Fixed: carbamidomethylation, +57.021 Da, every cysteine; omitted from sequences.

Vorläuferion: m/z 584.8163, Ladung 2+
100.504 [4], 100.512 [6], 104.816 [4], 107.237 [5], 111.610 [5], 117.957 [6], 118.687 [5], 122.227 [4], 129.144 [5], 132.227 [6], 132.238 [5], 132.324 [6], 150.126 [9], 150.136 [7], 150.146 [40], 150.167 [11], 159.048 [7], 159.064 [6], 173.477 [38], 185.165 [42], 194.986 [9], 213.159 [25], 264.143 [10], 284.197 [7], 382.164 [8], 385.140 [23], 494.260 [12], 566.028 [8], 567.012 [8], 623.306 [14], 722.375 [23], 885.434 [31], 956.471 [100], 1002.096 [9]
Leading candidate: LVAYVEEFAK
Est. probability: 0.99
Modifications: none
Elemental formula: C56H85N11O16
Calculated monoisotopic mass: 1167.6176 Da
Error: +0.4 ppm
Bond coverage: 5 of 9
Protein match: Phosphoserine aminotransferase (ser1, B6K167)
Species: Schizosaccharomyces japonicus
Peak assignments:
y4+ 494.260
y5+ 623.306
y6+ 722.375
y7+ 885.434
y8+ 956.471
b2+ 213.159
b3+ 284.197
a2+ 185.165

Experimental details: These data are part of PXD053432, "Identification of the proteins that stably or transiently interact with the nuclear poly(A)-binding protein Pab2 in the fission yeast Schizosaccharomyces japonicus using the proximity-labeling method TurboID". Derived from Schizosaccharomyces japonicus. Experimental condition: material: vegetative cells; genotype: Pab2-TurboID fusion; treatment: bait: Pab2-TurboID proximity labeling; extract: streptavidin enrichment of biotinylated proteins. Digestion was done with trypsin. The measurements used Orbitrap Fusion as the mass spectrometer and HCD for fragmentation.